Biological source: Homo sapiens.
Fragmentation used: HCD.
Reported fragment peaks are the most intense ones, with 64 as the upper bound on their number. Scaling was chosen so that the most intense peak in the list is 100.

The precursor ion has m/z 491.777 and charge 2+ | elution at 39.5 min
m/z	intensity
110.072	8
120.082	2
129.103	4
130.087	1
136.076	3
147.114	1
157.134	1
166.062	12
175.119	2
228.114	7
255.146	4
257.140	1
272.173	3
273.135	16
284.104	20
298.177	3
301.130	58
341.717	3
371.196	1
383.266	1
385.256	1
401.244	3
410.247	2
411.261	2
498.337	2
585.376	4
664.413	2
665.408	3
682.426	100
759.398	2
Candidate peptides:
#1 YHPSLLPR - tentative, 50%
#2 YHPSILPR - tentative, 50%
Precursor neutral mass: 981.539 Da
Annotated peaks, assuming the first: H immonium (110.072), Y immonium (136.076), y1 (175.119), y2-NH3 (255.146), y2 (272.173), a2 (273.135), internal-PSL (298.177), b2 (301.130), y6++ (341.717), y3 (385.256), y7-H2O++ (401.244), y7++ (410.247), internal-PSLL (411.261), y4 (498.337), y5 (585.376), y6-H2O (664.413), y6 (682.426)